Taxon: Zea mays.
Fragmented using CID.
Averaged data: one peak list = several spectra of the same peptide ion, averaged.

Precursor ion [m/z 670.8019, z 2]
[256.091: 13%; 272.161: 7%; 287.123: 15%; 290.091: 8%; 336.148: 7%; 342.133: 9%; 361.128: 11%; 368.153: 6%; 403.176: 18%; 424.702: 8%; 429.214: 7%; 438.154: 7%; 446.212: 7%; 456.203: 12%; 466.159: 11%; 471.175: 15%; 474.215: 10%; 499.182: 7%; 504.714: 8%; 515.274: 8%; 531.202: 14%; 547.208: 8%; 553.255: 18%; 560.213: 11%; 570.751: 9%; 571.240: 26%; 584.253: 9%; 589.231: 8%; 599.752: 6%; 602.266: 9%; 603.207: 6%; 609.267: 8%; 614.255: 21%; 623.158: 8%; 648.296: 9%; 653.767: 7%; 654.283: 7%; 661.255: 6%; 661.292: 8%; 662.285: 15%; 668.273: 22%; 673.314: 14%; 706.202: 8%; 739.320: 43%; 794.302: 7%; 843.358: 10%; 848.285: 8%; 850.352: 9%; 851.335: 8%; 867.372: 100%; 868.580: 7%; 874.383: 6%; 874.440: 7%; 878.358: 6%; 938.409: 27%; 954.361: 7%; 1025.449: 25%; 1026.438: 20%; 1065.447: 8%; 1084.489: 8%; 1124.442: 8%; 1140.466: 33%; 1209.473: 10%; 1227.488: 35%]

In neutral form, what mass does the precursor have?
It is 1339.589 Da, since (m/z − 1.00728) × 2 gives that value.

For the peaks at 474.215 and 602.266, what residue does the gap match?
Here the gap is 128.051, a match for glutamine (Q) with its residue mass of 128.059.

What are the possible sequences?
ISDSAQADNYEK
How sure: 0.99

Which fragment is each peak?
y4 553.255, y5 668.273, y6 739.320, y7 867.372, y8 938.409, y9 1025.449, y10 1140.466, y10++ 570.751, y11 1227.488, y11++ 614.255, b4 403.176, b5 474.215, b6 602.266, b7 673.314, b10 1065.447, y7-NH3 850.352, y9-NH3++ 504.714, y11-H2O 1209.473, b5-H2O 456.203, b6-H2O 584.253, prec-NH3++ 662.285, int(SDS) 290.091, int(SDSA) 361.128, y9 13C 1026.438

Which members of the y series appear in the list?
y4, y5, y6, y7, y8, y9, y10 and y11.

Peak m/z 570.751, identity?
Identity of m/z 570.751: y10++ - the last 10 residues (DSAQADNYEK), charge 2+.